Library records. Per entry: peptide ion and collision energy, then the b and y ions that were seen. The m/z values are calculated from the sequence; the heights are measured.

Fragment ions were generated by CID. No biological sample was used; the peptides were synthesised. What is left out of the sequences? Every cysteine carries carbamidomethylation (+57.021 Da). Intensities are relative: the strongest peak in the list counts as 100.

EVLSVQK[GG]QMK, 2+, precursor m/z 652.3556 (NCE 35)
- (229.1183 12) = b2
- (278.1533 7) = y2
- (342.2024 7) = b3
- (388.7078 6) = y5++
- (406.2119 14) = y3
- (429.2344 5) = b4
- (438.2420 6) = y6++
- (481.7580 40) = y7++
- (513.7825 1) = b8++
- (528.3028 4) = b5
- (538.3000 100) = y8++
- (587.8343 8) = y9++
- (776.4083 74) = y5
- (875.4767 31) = y6
- (898.4993 7) = b7
- (962.5088 71) = y7
- (1026.5579 5) = b8
- (1075.5929 14) = y8
- (1157.5983 13) = b9

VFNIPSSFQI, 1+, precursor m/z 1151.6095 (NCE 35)
- (474.2711 2) = b4
- (658.3559 1) = b6
- (678.3457 100) = y6
- (745.3879 6) = b7
- (791.4298 8) = y7
- (892.4564 25) = b8
- (905.4727 4) = y8
- (1020.5149 32) = b9

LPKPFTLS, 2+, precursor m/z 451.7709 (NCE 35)
- (211.1441 10) = b2
- (218.6496 3) = b4++
- (219.1339 14) = y2
- (292.1837 2) = b5++
- (320.1816 3) = y3
- (339.2391 15) = b3
- (342.7076 11) = b6++
- (346.7025 3) = y6++
- (395.2289 90) = y7++
- (399.2496 100) = b7++
- (564.3028 13) = y5
- (583.3602 15) = b5
- (684.4079 35) = b6
- (692.3978 23) = y6
- (789.4505 31) = y7
- (797.4920 24) = b7

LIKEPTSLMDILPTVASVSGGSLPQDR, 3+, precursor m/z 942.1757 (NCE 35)
- (385.2263 1) = b7++
- (418.2045 1) = y3
- (484.3130 3) = b4
- (507.2886 1) = b9++
- (515.2573 100) = y4
- (551.7780 1) = y11++
- (564.8021 1) = b10++
- (621.3441 3) = b11++
- (628.3413 25) = y5
- (677.8862 3) = b12++
- (682.4134 1) = b6
- (715.3734 17) = y6
- (726.4125 1) = b13++
- (735.8810 19) = y15++
- (769.4454 7) = b7
- (772.3948 37) = y7
- (792.4230 18) = y16++
- (826.4706 11) = b15++
- (829.4163 63) = y8
- (861.9891 11) = b16++
- (882.5295 4) = b8
- (905.5052 13) = b17++
- (906.4785 2) = y18++
- (916.4483 87) = y9
- (955.0394 5) = b18++
- (971.9988 3) = y19++
- (998.5554 27) = b19++
- (1013.5700 5) = b9
- (1015.5167 26) = y10
- (1027.0662 13) = b20++
- (1028.5408 2) = y20++
- (1055.5769 8) = b21++
- (1072.0568 2) = y21++
- (1099.0929 31) = b22++
- (1102.5487 20) = y11
- (1122.5807 2) = y22++
- (1128.5969 19) = b10
- (1155.6349 82) = b23++
- (1171.1071 3) = y23++
- (1173.5858 20) = y12
- (1204.1613 3) = b24++
- (1235.6283 3) = y24++
- (1241.6810 16) = b11
- (1268.1906 2) = b25++
- (1272.6543 2) = y13
- (1299.6758 5) = y25++
- (1325.7040 4) = b26++
- (1354.7650 19) = b12
- (1356.2179 13) = y26++
- (1373.7019 1) = y14
- (1470.7546 13) = y15
- (1583.8387 3) = y16

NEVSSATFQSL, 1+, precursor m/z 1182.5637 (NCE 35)
- (343.1612 7) = b3
- (347.1925 3) = y3
- (430.1932 4) = b4
- (494.2609 8) = y4
- (517.2253 6) = b5
- (588.2624 11) = b6
- (595.3086 18) = y5
- (666.3457 14) = y6
- (689.3101 28) = b7
- (753.3777 18) = y7
- (836.3785 48) = b8
- (840.4098 46) = y8
- (939.4782 29) = y9
- (964.4371 88) = b9
- (1051.4691 100) = b10
- (1068.5208 5) = y10

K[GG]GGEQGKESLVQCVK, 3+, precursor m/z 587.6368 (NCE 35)
- (243.6190 3) = b4++
- (246.1812 6) = y2
- (267.6389 1) = y4++
- (300.1666 13) = b2
- (307.6483 1) = b5++
- (317.1731 5) = y5++
- (336.1590 2) = b6++
- (357.1881 6) = b3
- (373.7151 3) = y6++
- (400.2065 7) = b7++
- (406.2119 23) = y3
- (464.7278 35) = b8++
- (481.7524 12) = y8++
- (486.2307 23) = b4
- (508.2438 31) = b9++
- (534.2704 56) = y4
- (545.7999 21) = y9++
- (564.7858 72) = b10++
- (574.3106 18) = y10++
- (614.2892 53) = b5
- (633.3389 100) = y5
- (638.3399 20) = y11++
- (671.3107 19) = b6
- (678.3493 17) = b12++
- (702.8612 10) = y12++
- (731.3719 61) = y13++
- (746.4229 38) = y6
- (758.3646 14) = b13++
- (759.8827 84) = y14++
- (799.4057 22) = b7
- (807.8989 33) = b14++
- (833.4550 56) = y7
- (928.4483 4) = b8
- (962.4976 33) = y8
- (1128.5643 2) = b10
- (1147.6140 1) = y10
- (1227.6328 1) = b11